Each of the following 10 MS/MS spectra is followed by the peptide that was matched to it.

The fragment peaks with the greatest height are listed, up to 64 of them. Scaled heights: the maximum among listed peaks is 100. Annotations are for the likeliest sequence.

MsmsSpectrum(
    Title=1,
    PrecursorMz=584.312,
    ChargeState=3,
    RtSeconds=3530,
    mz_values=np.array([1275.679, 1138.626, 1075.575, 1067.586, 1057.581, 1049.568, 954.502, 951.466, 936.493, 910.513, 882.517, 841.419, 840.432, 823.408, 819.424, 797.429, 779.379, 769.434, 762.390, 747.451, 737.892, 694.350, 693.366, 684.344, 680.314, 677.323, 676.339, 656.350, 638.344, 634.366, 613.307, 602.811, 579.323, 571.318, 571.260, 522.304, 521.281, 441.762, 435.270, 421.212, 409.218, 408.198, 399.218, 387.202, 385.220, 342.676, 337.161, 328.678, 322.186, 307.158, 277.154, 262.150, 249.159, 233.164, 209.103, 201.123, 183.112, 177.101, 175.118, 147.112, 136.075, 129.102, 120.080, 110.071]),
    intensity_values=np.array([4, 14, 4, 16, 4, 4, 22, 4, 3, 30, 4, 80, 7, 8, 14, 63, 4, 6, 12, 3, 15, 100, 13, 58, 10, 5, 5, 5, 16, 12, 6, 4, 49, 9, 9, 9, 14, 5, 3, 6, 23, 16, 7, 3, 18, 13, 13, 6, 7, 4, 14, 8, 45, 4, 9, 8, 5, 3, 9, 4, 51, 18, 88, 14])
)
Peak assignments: [(175.118, "y1 +R"), (262.150, "y2 +S"), (409.218, "y3 +F"), (522.304, "y4 +L"), (579.323, "y5 +G"), (694.350, "y6 +N(+0.98)"), (841.419, "y7 +F"), (421.212, "y7 2+"), (954.502, "y8 +I"), (1067.586, "y9 +L"), (1138.626, "y10 +A"), (1275.679, "y11 +H"), (638.344, "y11 2+"), (737.892, "y13 2+ +AQ"), (819.424, "y14 2+ +Y"), (277.154, "b2 +LY"), (613.307, "b5 +AQH"), (307.158, "b5 2+"), (684.344, "b6 +A"), (342.676, "b6 2+"), (797.429, "b7 +L"), (399.218, "b7 2+"), (910.513, "b8 +I"), (1057.581, "b9 +F"), (676.339, "y6-H2O"), (677.323, "y6-NH3"), (823.408, "y7-H2O"), (936.493, "y8-H2O"), (1049.568, "y9-H2O"), (693.366, "y12-H2O 2+"), (249.159, "a2"), (656.350, "a6"), (769.434, "a7"), (882.517, "a8"), (209.103, "internal HA"), (322.186, "internal HAL"), (337.161, "internal AQH"), (408.198, "internal AQHA"), (435.270, "internal HALI"), (110.071, "immonium H"), (120.080, "immonium F"), (136.075, "immonium Y")]
Possible peptides:
* LYAQHALIFN(+0.98)GLFSR - 0.99
Monoisotopic mass: 1749.9202 Da
Intensity explained: 84%
Backbone bonds with an ion: 13 of 14
Organism: Homo sapiens

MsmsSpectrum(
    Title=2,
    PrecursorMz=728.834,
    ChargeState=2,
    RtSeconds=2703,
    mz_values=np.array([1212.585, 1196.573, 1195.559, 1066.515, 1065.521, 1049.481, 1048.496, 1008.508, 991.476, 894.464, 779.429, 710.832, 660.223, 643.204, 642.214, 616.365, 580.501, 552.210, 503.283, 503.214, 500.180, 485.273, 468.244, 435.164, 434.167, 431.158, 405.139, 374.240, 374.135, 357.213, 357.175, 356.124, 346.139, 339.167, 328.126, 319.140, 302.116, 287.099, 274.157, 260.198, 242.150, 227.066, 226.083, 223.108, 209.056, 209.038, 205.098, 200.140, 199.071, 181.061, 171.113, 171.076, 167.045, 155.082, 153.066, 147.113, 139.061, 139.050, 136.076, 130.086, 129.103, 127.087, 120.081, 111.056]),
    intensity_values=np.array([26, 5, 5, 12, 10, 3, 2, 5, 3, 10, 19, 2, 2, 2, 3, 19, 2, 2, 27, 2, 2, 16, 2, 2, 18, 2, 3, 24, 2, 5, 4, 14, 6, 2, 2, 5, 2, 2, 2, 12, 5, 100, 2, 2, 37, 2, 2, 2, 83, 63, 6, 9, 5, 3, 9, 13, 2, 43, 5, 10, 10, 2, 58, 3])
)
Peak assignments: [(147.113, "y1 +K"), (260.198, "y2 +L"), (374.240, "y3 +N"), (503.283, "y4 +E"), (616.365, "y5 +I"), (779.429, "y6 +Y"), (894.464, "y7 +D"), (1008.508, "y8 +N"), (1065.521, "y9 +G"), (1212.585, "y10 +F"), (129.103, "y1-H2O"), (130.086, "y1-NH3"), (357.213, "y3-NH3"), (485.273, "y4-H2O"), (991.476, "y8-NH3"), (1048.496, "y9-NH3"), (1195.559, "y10-NH3"), (227.066, "b2-H2O"), (374.135, "b3-H2O"), (431.158, "b4-H2O"), (660.223, "b6-H2O"), (205.098, "internal FG"), (287.099, "internal GND"), (319.140, "internal FGN"), (339.167, "internal IEN-H2O"), (357.175, "internal IEN"), (434.167, "internal FGND"), (120.081, "immonium F"), (136.076, "immonium Y"), (1066.515, "y9 isotope")]
Possible peptides:
* (+42.01)-DSFGNDYIENLK - 0.99
Monoisotopic mass: 1455.6518 Da
Intensity explained: 56%
Backbone bonds with an ion: 10 of 11
Organism: Homo sapiens

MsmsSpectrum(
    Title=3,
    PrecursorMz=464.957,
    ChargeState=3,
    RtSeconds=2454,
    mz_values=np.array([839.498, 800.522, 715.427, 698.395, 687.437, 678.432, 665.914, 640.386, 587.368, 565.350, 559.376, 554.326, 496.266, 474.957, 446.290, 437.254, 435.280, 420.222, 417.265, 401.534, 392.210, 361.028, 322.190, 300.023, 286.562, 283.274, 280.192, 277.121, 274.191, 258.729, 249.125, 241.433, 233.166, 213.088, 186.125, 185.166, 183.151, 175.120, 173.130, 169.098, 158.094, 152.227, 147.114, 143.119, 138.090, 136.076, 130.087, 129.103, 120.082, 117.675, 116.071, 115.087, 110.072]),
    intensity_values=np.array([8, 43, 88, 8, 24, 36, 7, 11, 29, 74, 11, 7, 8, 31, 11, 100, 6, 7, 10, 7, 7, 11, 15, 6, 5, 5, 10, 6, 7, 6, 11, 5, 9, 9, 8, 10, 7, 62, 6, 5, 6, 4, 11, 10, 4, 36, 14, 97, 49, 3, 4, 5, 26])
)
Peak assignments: [(175.120, "y1 +R"), (274.191, "y2 +V"), (437.254, "y3 +Y"), (565.350, "y4 +K"), (678.432, "y5 +I"), (640.386, "y10 2+"), (417.265, "b3 +LFR"), (587.368, "b5 +GL"), (715.427, "b6 +Q"), (158.094, "y1-NH3"), (420.222, "y3-NH3"), (698.395, "b6-NH3"), (233.166, "a2"), (559.376, "a5"), (687.437, "a6"), (120.082, "immonium F"), (136.076, "immonium Y")]
Possible peptides:
* LFRGLQIKYVR - 0.99
Monoisotopic mass: 1391.8401 Da
Intensity explained: 56%
Backbone bonds with an ion: 8 of 10
Organism: Homo sapiens

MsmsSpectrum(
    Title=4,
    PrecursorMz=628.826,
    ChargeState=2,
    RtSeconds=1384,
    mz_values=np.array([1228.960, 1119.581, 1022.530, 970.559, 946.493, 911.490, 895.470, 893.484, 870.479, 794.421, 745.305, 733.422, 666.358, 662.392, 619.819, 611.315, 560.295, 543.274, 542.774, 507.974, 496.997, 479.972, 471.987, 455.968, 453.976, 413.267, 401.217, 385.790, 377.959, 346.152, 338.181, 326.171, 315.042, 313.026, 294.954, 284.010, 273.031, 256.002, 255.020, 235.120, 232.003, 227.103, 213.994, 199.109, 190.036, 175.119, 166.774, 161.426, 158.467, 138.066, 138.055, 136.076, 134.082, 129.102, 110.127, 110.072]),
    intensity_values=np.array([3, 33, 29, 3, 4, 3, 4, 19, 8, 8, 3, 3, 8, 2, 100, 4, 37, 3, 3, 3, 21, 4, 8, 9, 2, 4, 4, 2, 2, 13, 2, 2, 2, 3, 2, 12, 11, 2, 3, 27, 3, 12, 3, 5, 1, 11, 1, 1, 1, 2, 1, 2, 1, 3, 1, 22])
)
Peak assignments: [(175.119, "y1 +R"), (338.181, "y2 +Y"), (666.358, "y5 +QTV"), (794.421, "y6 +Q"), (893.484, "y7 +V"), (1022.530, "y8 +E"), (1119.581, "y9 +P"), (560.295, "y9 2+"), (235.120, "b2 +HP"), (346.152, "b3-H2O"), (619.819, "parent-H2O 2+"), (199.109, "internal PE-CO"), (227.103, "internal PE"), (326.171, "internal PEV"), (110.072, "immonium H"), (136.076, "immonium Y")]
Possible peptides:
* HPEVQQTVYR - 0.99
Monoisotopic mass: 1255.6309 Da
Intensity explained: 68%
Backbone bonds with an ion: 7 of 9
Organism: Homo sapiens

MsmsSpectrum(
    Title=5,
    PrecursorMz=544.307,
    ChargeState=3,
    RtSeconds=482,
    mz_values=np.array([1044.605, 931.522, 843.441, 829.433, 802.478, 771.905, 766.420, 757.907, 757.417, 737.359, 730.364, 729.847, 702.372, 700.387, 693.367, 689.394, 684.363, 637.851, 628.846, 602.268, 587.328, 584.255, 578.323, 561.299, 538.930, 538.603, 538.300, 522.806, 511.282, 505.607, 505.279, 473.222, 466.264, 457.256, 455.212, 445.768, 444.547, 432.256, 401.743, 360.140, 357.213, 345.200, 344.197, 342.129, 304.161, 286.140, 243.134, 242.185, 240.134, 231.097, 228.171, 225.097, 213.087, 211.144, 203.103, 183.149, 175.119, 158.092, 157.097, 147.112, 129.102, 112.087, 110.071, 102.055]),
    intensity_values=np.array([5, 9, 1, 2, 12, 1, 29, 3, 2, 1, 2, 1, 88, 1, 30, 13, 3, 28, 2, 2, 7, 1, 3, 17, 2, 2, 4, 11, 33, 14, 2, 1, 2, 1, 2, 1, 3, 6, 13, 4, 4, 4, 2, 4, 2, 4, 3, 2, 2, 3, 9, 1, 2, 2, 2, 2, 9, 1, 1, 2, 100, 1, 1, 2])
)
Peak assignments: [(175.119, "y1 +R"), (304.161, "y2 +E"), (432.256, "y3 +K"), (561.299, "y4 +E"), (689.394, "y5 +K"), (345.200, "y5 2+"), (802.478, "y6 +L"), (401.743, "y6 2+"), (931.522, "y7 +E"), (466.264, "y7 2+"), (1044.605, "y8 +L"), (522.806, "y8 2+"), (587.328, "y9 2+ +E"), (637.851, "y10 2+ +T"), (702.372, "y11 2+ +E"), (766.420, "y12 2+ +K"), (511.282, "y12 3+"), (228.171, "b2 +VK"), (357.213, "b3 +E"), (700.387, "b6 +TEL"), (829.433, "b7 +E"), (158.092, "y1-NH3"), (457.256, "y7-H2O 2+"), (578.323, "y9-H2O 2+"), (628.846, "y10-H2O 2+"), (693.367, "y11-H2O 2+"), (757.417, "y12-H2O 2+"), (757.907, "y12-NH3 2+"), (211.144, "b2-NH3"), (538.300, "parent-H2O 3+"), (203.103, "internal ET-CO"), (213.087, "internal ET-H2O"), (231.097, "internal ET"), (242.185, "internal LK"), (243.134, "internal EL"), (342.129, "internal ETE-H2O"), (360.140, "internal ETE"), (473.222, "internal ETEL"), (102.055, "immonium E"), (112.087, "immonium R-NH3")]
Possible peptides:
* VKETELELKEKER - 0.99
Monoisotopic mass: 1629.8938 Da
Intensity explained: 71%
Backbone bonds with an ion: 12 of 12
Organism: Homo sapiens

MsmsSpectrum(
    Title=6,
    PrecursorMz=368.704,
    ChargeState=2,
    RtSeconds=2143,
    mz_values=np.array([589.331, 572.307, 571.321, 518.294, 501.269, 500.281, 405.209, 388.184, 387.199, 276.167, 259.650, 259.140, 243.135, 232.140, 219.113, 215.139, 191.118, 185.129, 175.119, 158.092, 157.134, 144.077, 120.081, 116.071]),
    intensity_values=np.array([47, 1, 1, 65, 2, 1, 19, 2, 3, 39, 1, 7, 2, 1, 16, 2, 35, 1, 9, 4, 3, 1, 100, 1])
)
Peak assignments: [(175.119, "y1 +R"), (276.167, "y2 +T"), (405.209, "y3 +E"), (518.294, "y4 +L"), (259.650, "y4 2+"), (589.331, "y5 +A"), (219.113, "b2 +FA"), (158.092, "y1-NH3"), (259.140, "y2-NH3"), (387.199, "y3-H2O"), (388.184, "y3-NH3"), (500.281, "y4-H2O"), (501.269, "y4-NH3"), (571.321, "y5-H2O"), (572.307, "y5-NH3"), (191.118, "a2"), (157.134, "internal AL-CO"), (185.129, "internal AL"), (215.139, "internal LE-CO"), (243.135, "internal LE"), (120.081, "immonium F")]
Possible peptides:
* FALETR - 0.99
Monoisotopic mass: 735.3915 Da
Intensity explained: 99%
Backbone bonds with an ion: 5 of 5
Organism: Homo sapiens

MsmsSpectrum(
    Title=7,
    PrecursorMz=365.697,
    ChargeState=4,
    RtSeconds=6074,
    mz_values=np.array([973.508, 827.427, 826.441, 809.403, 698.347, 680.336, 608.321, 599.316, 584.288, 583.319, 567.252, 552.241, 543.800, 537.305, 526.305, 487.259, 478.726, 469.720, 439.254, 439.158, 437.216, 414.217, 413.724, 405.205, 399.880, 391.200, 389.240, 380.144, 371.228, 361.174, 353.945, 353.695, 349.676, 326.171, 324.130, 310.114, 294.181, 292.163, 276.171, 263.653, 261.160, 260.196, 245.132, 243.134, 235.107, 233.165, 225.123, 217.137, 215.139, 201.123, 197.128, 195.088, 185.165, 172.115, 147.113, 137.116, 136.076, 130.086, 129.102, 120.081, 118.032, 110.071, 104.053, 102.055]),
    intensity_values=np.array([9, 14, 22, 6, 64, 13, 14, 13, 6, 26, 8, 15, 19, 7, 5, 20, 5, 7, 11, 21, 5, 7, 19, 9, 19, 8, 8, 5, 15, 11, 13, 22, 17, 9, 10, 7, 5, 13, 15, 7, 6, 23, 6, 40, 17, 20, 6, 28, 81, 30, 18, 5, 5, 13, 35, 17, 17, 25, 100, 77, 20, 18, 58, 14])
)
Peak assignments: [(147.113, "y1 +K"), (260.196, "y2 +I"), (389.240, "y3 +E"), (263.653, "y4 2+ +H"), (583.319, "y5 +G"), (292.163, "y5 2+"), (698.347, "y6 +N(+0.98)"), (349.676, "y6 2+"), (826.441, "y7 +K"), (413.724, "y7 2+"), (973.508, "y8 +F"), (543.800, "y9 2+ +L"), (608.321, "y10 2+ +E"), (245.132, "b2 +ML"), (487.259, "b4 +EL"), (129.102, "y1-H2O"), (130.086, "y1-NH3"), (371.228, "y3-H2O"), (680.336, "y6-H2O"), (599.316, "y10-H2O 2+"), (217.137, "a2"), (195.088, "internal GH"), (215.139, "internal LE-CO"), (225.123, "internal LE-H2O"), (233.165, "internal LF-CO"), (243.134, "internal LE"), (261.160, "internal LF"), (276.171, "internal FK"), (310.114, "internal N(+0.98)GH"), (324.130, "internal GHE"), (391.200, "internal FKN(+0.98)"), (437.216, "internal GHEI"), (439.158, "internal N(+0.98)GHE"), (102.055, "immonium E"), (104.053, "immonium M"), (110.071, "immonium H"), (120.081, "immonium F")]
Possible peptides:
* MLELFKN(+0.98)GHEIK - 0.99
Monoisotopic mass: 1458.7541 Da
Intensity explained: 73%
Backbone bonds with an ion: 10 of 11
Organism: Homo sapiens

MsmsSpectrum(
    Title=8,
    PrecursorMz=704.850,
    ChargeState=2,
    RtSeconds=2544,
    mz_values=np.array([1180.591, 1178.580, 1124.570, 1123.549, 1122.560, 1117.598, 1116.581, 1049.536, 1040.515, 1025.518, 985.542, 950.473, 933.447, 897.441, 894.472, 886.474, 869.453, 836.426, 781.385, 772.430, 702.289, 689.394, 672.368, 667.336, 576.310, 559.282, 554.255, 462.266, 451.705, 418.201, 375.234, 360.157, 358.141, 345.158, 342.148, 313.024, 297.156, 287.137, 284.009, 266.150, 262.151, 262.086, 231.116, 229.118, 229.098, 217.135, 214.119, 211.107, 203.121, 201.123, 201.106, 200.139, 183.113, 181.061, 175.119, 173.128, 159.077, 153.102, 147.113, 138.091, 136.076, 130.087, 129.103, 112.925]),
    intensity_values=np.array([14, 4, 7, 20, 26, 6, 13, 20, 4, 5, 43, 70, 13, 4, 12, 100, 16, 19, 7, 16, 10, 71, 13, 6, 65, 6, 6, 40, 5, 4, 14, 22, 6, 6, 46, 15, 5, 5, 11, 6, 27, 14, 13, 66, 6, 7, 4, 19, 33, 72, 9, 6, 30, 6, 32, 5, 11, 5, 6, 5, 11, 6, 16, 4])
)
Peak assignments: [(175.119, "y1 +R"), (262.151, "y2 +S"), (375.234, "y3 +L"), (462.266, "y4 +S"), (576.310, "y5 +N"), (689.394, "y6 +L"), (836.426, "y7 +M(+15.99)"), (950.473, "y8 +N"), (1049.536, "y9 +V"), (229.118, "b2 +EV"), (360.157, "b3 +M"), (559.282, "y5-NH3"), (672.368, "y6-NH3"), (772.430, "y7-CH4SO"), (886.474, "y8-CH4SO"), (933.447, "y8-NH3"), (985.542, "y9-CH4SO"), (1116.581, "y10-CH4SO"), (211.107, "b2-H2O"), (342.148, "b3-H2O"), (702.289, "b6-H2O"), (201.123, "a2"), (203.121, "internal VM-CO"), (214.119, "internal VN"), (231.116, "internal VM"), (262.086, "internal NM(+15.99)"), (345.158, "internal MVN")]
Possible peptides:
* EVMVNM(+15.99)LNSLSR - 0.99
Monoisotopic mass: 1407.6850 Da
Intensity explained: 73%
Backbone bonds with an ion: 10 of 11
Organism: Homo sapiens

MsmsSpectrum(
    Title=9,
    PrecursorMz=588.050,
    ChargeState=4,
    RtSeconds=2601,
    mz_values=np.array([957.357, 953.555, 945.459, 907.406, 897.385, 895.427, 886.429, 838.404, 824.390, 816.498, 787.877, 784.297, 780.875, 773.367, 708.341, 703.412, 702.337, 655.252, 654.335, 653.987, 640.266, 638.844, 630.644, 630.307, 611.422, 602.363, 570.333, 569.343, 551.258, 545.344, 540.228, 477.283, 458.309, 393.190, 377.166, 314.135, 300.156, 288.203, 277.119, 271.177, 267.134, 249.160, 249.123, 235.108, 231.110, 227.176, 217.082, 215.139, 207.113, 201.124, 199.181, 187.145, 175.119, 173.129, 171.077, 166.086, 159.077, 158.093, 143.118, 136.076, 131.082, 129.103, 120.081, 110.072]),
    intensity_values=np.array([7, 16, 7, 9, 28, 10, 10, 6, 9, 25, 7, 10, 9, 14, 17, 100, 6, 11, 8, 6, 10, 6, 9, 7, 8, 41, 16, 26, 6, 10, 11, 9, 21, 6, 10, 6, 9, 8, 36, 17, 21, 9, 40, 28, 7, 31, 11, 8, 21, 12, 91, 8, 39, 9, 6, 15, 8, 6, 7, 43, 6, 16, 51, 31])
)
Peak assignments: [(175.119, "y1 +R"), (288.203, "y2 +L"), (458.309, "y4 +GL"), (545.344, "y5 +S"), (602.363, "y6 +G"), (703.412, "y7 +T"), (816.498, "y8 +I"), (953.555, "y9 +H"), (477.283, "y9 2+"), (638.844, "y12 2+ +HAD"), (895.427, "y16 2+"), (630.307, "y17 3+ +V"), (653.987, "y18 3+ +A"), (708.341, "y19 3+ +Y"), (227.176, "b2 +LL"), (158.093, "y1-NH3"), (271.177, "y2-NH3"), (199.181, "a2"), (131.082, "internal TG-CO"), (159.077, "internal TG"), (187.145, "internal IT-CO"), (207.113, "internal YA-CO"), (215.139, "internal IT"), (217.082, "internal N(+0.98)T"), (235.108, "internal YA"), (110.072, "immonium H"), (136.076, "immonium Y"), (630.644, "y17 3+ isotope")]
Possible peptides:
* LLYAVN(+0.98)THC(+57.02)HADHITGSGLLR - 0.99
Monoisotopic mass: 2348.1695 Da
Intensity explained: 57%
Backbone bonds with an ion: 13 of 20
Organism: Homo sapiens

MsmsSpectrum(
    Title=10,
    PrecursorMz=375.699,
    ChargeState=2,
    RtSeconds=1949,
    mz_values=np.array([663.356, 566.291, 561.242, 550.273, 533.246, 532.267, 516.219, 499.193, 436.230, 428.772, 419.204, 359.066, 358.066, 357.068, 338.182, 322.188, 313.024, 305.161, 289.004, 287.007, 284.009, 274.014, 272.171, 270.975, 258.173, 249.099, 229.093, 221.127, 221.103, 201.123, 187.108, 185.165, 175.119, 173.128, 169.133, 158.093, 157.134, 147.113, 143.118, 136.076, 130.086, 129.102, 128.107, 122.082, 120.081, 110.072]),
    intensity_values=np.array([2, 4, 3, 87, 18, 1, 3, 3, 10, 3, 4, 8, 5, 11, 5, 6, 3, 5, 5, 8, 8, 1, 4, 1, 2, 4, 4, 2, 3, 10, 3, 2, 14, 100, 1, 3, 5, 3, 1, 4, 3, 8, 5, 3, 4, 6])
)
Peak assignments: [(175.119, "y1 +R"), (322.188, "y2 +F"), (436.230, "y3 +N"), (550.273, "y4 +N"), (663.356, "y5 +L"), (201.123, "b2 +SL"), (158.093, "y1-NH3"), (305.161, "y2-NH3"), (419.204, "y3-NH3"), (533.246, "y4-NH3"), (173.128, "a2"), (229.093, "internal NN"), (120.081, "immonium F")]
Possible peptides:
* SLNNFR - 0.99
Monoisotopic mass: 749.3820 Da
Intensity explained: 68%
Backbone bonds with an ion: 5 of 5
Organism: Homo sapiens

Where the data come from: The sample analysed here came from Homo sapiens. For digestion, trypsin was used. For these spectra the fragmentation method was HCD.